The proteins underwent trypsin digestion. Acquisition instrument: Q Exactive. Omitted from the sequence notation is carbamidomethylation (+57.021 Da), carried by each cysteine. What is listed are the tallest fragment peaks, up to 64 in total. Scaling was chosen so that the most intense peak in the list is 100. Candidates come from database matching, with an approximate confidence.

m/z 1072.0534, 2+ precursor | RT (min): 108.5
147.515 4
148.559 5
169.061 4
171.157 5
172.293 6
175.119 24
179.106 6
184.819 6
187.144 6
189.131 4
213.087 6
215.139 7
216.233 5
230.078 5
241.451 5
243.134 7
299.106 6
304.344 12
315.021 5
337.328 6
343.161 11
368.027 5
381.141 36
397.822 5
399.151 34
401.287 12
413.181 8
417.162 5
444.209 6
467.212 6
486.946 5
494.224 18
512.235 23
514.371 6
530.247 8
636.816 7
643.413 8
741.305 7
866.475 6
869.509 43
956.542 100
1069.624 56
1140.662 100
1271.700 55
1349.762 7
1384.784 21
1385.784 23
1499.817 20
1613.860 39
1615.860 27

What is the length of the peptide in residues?
19 amino acid residues.

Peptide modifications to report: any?
No modifications to list.

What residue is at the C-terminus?
The residue is arginine (R).

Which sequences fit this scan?
EGETINDLMALSPEEILLR (0.99)

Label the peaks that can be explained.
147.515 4 unassigned
148.559 5 unassigned
169.061 4 b2-18
171.157 5 unassigned
172.293 6 unassigned
175.119 24 y1
179.106 6 unassigned
184.819 6 unassigned
187.144 6 int(TI-28)
189.131 4 unassigned
213.087 6 unassigned
215.139 7 int(TI)
216.233 5 unassigned
230.078 5 int(ND)
241.451 5 unassigned
243.134 7 int(EI)
299.106 6 unassigned
304.344 12 unassigned
315.021 5 unassigned
337.328 6 unassigned
343.161 11 int(IND)
368.027 5 unassigned
381.141 36 unassigned
397.822 5 unassigned
399.151 34 b4-18
401.287 12 y3
413.181 8 unassigned
417.162 5 b4
444.209 6 int(TIND)
467.212 6 unassigned
486.946 5 unassigned
494.224 18 unassigned
512.235 23 b5-18
514.371 6 y4
530.247 8 b5
636.816 7 unassigned
643.413 8 y5
741.305 7 b7-18
866.475 6 unassigned
869.509 43 y7
956.542 100 y8
1069.624 56 y9
1140.662 100 y10
1271.700 55 y11
1349.762 7 unassigned
1384.784 21 y12
1385.784 23 y12+i
1499.817 20 y13
1613.860 39 y14
1615.860 27 unassigned

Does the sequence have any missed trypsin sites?
None.

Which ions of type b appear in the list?
b4 and b5.

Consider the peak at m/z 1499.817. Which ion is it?
m/z 1499.817 is assigned as y13, that is, the last 13 residues (DLMALSPEEILLR), charge 1+.